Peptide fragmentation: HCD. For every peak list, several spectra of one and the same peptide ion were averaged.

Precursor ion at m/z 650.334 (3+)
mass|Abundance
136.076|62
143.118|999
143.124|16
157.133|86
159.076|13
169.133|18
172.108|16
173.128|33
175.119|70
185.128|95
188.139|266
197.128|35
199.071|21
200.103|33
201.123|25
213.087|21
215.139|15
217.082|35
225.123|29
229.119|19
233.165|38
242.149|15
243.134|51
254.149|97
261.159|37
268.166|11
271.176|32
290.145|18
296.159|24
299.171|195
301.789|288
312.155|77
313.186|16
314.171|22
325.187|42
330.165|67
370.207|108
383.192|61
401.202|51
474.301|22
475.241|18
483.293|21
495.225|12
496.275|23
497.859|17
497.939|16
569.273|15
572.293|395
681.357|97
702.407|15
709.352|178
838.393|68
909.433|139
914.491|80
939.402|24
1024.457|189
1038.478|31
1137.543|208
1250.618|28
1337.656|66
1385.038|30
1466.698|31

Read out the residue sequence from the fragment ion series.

The precursor at m/z 650.334, charge 3+, has a neutral mass of 1947.980 Da.

The y ions, taken from the C-terminus, build up from water plus a proton (19.018):
y1 175.119: +156.101 = R
y3 475.241: +300.122 = a gap consistent with H + Y, or N + W
y4 572.293: +97.052 = P
y5 709.352: +137.059 = H
y6 838.393: +129.041 = E
y7 909.433: +71.040 = A
y8 1024.457: +115.024 = D
y9 1137.543: +113.086 = L/I
y10 1250.618: +113.075 = L/I
y11 1337.656: +87.038 = S
y12 1466.698: +129.042 = E
MH+ minus the last y ion: 482.29 = unidentified residues

b series, read from the N-terminus, starting from a proton (1.007):
b ion 299.171: +298.164 = unidentified residues
b ion 370.207: +71.036 = A
b ion 483.293: +113.086 = L/I

Sequence with mass gaps: <gap 298.164>ALESLLDAEHP<gap 300.122>R. Any L could be I.

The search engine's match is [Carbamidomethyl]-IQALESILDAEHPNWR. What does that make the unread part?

[Carbamidomethyl]-IQ weighs 298.164, for the gap of 298.164.
NW weighs 300.122, for the gap of 300.122.
Whole peptide: calculated 1947.980 Da, measured 1947.980.

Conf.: 0.98
Identified fragments: [(175.119, "y1"), (475.241, "y3"), (572.293, "y4"), (709.352, "y5"), (838.393, "y6"), (909.433, "y7"), (1024.457, "y8"), (1137.543, "y9"), (569.273, "y9++"), (1250.618, "y10"), (1337.656, "y11"), (1466.698, "y12"), (299.171, "b2"), (370.207, "b3"), (483.293, "b4"), (681.357, "b6-H2O"), (143.118, "a1"), (271.176, "a2"), (157.133, "int AL-CO"), (172.108, "int QA-CO"), (173.128, "int SI-CO"), (185.128, "int AL"), (199.071, "int ES-H2O"), (200.103, "int QA"), (201.123, "int SI"), (215.139, "int LE-CO"), (217.082, "int ES"), (225.123, "int LE-H2O"), (229.119, "int LD"), (243.134, "int LE"), (296.159, "int ALE-H2O"), (312.155, "int LES-H2O"), (313.186, "int QAL"), (314.171, "int ALE"), (330.165, "int LES"), (401.202, "int ALES")]